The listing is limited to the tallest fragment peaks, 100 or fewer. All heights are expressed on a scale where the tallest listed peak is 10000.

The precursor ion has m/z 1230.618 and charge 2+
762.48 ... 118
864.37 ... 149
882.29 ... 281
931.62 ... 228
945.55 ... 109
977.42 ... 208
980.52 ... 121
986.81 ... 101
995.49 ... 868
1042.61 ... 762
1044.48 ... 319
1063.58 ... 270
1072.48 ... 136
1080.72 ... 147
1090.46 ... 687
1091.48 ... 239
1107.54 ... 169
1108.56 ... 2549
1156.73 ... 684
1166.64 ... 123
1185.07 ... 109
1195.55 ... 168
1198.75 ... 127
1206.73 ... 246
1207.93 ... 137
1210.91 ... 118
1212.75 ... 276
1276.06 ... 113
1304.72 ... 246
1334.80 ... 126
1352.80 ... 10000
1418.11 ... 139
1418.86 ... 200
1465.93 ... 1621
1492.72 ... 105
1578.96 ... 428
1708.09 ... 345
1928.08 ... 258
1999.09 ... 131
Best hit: AM(ox)QDAGYEIIPVNPTIDEALGVK 90%
Mods: oxidation on M2; Molecular formula: C108H174N26O37S; Matched intensity: 84%; Backbone bonds with an ion: 8 of 22; From protein: Uncharacterized protein YneT (yneT, Q45065); Residues: 38-60
Matched peaks: y13 (1352.80), b10 (1108.56), y14 (1465.93), b9 (995.49), y10 (1042.61), b10-H2O (1090.46), y11 (1156.73), y15 (1578.96), y16 (1708.09), b8 (882.29), y18 (1928.08), b12 (1304.72), b9-H2O (977.42), b13 (1418.86), b8-H2O (864.37), y13-H2O (1334.80), y9 (945.55)

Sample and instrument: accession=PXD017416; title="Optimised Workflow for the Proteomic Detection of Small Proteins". The sample was prepared from Bacillus subtilis subsp. subtilis str. 168. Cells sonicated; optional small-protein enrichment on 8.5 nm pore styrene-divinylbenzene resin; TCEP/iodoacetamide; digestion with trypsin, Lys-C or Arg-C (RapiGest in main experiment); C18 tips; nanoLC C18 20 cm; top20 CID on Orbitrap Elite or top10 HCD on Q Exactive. Conditions of this sample: strain: 168 trp+; material: cells (intracellular proteins); extract: Lys-C digest; method: LTQ Orbitrap Elite, CID. Digestion: trypsin. The spectra were recorded with CID fragmentation. Low-resolution MS/MS; allow 0.5 m/z on fragment masses.